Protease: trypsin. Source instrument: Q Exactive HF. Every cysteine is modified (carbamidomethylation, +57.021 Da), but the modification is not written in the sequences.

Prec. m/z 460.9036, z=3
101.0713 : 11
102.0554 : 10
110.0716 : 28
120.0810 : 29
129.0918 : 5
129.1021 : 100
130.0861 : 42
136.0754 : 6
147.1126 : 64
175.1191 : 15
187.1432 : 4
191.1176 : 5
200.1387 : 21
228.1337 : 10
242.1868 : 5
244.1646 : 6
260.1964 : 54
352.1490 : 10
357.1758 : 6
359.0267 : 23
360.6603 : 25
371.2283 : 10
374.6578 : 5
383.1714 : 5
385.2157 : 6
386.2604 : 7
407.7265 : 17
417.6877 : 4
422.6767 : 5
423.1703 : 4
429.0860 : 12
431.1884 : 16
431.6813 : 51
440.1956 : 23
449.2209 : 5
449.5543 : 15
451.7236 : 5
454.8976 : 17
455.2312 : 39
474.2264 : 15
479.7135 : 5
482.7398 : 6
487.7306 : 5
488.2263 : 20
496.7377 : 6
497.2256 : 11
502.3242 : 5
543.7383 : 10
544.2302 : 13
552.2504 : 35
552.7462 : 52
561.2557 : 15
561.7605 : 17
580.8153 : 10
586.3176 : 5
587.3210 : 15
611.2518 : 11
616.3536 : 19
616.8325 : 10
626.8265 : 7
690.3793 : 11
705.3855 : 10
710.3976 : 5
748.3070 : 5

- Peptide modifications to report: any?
  No, there is none to report.

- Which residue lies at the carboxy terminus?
  The residue is lysine (K).

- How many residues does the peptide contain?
  The peptide has 11 residues.

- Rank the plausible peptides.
  #1 QNDRNHNIEIK - 0.99

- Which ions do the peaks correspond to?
  147.1126 [y1 +K] | 260.1964 [y2 +I] | 502.3242 [y4 +IE] | 626.8265 [y10²⁺] | 383.1714 [b6²⁺] | 440.1956 [b7²⁺ +N] | 496.7377 [b8²⁺ +I] | 561.2557 [b9²⁺ +E] | 129.1021 [y1-H2O] | 130.0861 [y1-NH3] | 242.1868 [y2-H2O] | 371.2283 [y3-H2O] | 611.2518 [b5-NH3] | 748.3070 [b6-NH3] | 374.6578 [b6-NH3²⁺] | 431.1884 [b7-H2O²⁺] | 431.6813 [b7-NH3²⁺] | 487.7306 [b8-H2O²⁺] | 488.2263 [b8-NH3²⁺] | 552.2504 [b9-H2O²⁺] | 552.7462 [b9-NH3²⁺] | 101.0713 [a1] | 454.8976 [parent-H2O³⁺] | 455.2312 [parent-NH3³⁺] | 200.1387 [internal NI-CO] | 228.1337 [internal NI] | 357.1758 [internal NIE] | 102.0554 [imm. E] | 110.0716 [imm. H] | 561.7605 [b9²⁺ M+1]

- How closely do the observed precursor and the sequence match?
  With a calculated m/z of 460.9041, the error comes to -1.2 ppm.

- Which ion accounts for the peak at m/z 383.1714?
  That's b6²⁺ at m/z 383.1714, in other words the first 6 residues (QNDRNH), charge 2+.

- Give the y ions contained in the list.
  y1, y2, y4 and y10.